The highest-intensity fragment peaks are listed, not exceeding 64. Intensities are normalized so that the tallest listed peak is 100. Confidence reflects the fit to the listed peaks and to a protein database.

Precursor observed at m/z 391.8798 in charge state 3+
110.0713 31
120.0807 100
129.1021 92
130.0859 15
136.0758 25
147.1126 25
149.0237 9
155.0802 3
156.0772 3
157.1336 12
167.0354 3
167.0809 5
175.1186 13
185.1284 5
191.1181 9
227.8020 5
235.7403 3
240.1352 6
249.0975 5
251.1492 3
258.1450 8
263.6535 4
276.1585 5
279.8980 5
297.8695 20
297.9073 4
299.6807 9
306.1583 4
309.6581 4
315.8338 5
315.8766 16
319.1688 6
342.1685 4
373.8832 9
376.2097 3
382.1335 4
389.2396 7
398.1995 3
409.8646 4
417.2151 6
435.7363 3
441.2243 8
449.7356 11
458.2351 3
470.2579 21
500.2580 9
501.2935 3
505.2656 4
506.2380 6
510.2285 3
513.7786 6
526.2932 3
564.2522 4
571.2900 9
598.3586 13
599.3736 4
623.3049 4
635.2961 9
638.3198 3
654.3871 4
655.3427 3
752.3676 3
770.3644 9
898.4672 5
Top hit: FKKDEHLEK, confident
Explained intensity: 55%
Bond coverage: 7 of 8
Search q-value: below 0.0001
Source protein: Histone-lysine N-methyltransferase KMT5B (Kmt5b, Q3U8K7)
Precursor neutral mass: 1172.618 Da
Order taken from the database: none
Interpreted peaks:
mz,ion
110.0713,immonium H
120.0807,immonium F
129.1021,y1-H2O
130.0859,y1-NH3
147.1126,y1
251.1492,b4-H2O^2+
258.1450,y2-H2O
263.6535,y4^2+
276.1585,y2
319.1688,y5-H2O^2+
382.1335,internal DEH
389.2396,y3
441.2243,b7-NH3^2+
449.7356,b7^2+
505.2656,b8-H2O^2+
510.2285,internal KDEH
513.7786,y8^2+
526.2932,y4
638.3198,y5-NH3
655.3427,y5
752.3676,y6-H2O
770.3644,y6
898.4672,b7

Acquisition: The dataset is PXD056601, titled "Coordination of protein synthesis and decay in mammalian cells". Taxon: Mus musculus. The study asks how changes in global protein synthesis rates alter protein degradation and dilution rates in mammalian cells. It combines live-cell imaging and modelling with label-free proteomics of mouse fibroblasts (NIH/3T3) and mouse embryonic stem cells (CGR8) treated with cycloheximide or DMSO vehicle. Protein digestion was performed with trypsin. How were the spectra acquired? On Orbitrap Exploris 480, using HCD.